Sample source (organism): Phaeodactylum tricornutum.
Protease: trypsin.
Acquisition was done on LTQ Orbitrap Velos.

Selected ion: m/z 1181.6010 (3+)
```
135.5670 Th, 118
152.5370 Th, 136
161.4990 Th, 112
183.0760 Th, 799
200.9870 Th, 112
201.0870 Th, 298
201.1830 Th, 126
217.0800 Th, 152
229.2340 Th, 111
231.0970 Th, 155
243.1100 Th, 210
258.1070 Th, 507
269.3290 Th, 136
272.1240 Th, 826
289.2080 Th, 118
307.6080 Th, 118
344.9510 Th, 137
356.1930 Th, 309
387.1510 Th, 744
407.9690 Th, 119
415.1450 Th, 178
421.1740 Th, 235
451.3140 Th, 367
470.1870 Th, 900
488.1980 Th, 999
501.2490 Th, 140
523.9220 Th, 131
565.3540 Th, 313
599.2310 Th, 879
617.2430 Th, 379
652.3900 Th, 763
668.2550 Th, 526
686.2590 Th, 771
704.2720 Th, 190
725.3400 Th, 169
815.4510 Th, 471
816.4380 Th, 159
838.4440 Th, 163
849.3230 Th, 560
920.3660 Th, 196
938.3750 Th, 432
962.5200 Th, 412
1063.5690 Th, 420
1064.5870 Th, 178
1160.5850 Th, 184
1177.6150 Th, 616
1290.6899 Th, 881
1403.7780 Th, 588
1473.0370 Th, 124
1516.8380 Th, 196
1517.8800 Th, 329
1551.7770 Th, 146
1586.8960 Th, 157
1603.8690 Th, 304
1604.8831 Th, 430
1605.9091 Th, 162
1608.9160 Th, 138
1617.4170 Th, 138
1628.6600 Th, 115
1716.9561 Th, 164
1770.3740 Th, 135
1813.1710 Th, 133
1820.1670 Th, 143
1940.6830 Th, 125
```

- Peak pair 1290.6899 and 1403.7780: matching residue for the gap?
  The interval measures 113.0881 and matches leucine or isoleucine (L/I), residue mass 113.0841.

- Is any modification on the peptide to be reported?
  Yes. To report: acetylation on the N-terminus and an iTRAQ 8-plex tag on K29.

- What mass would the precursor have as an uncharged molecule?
  Mass (neutral) 3541.781 Da, computed as (m/z − 1.00728) × 3.

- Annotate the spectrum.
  {"y1": 451.31, "y2": 565.35, "y3": 652.39, "y4": 815.45, "y5": 962.52, "y6": 1063.57, "y7": 1177.62, "y8": 1290.69, "y9": 1403.78, "y10": 1516.84, "y11": 1603.87, "y12": 1716.96, "b2": 201.09, "b3": 272.12, "b4": 387.15, "b5": 488.20, "b6": 617.24, "b7": 704.27, "b9": 938.38, "y7-NH3": 1160.59, "y11-NH3": 1586.90, "b2-H2O": 183.08, "b5-H2O": 470.19, "b6-H2O": 599.23, "b7-H2O": 686.26, "b8-H2O": 849.32, "b9-H2O": 920.37, "internal-DT": 217.08, "internal-TE": 231.10, "internal-NQ": 243.11, "internal-AAD": 258.11, "internal-INQ": 356.19, "y11 isotope": 1604.88}

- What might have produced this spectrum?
  (ac)-SAADTESYAFSADINQLLSLIINTFYSNK(itraq8)
Probability: 99%

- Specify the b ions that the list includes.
  b2, b3, b4, b5, b6, b7 and b9.

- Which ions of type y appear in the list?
  y1, y2, y3, y4, y5, y6, y7, y8, y9, y10, y11 and y12.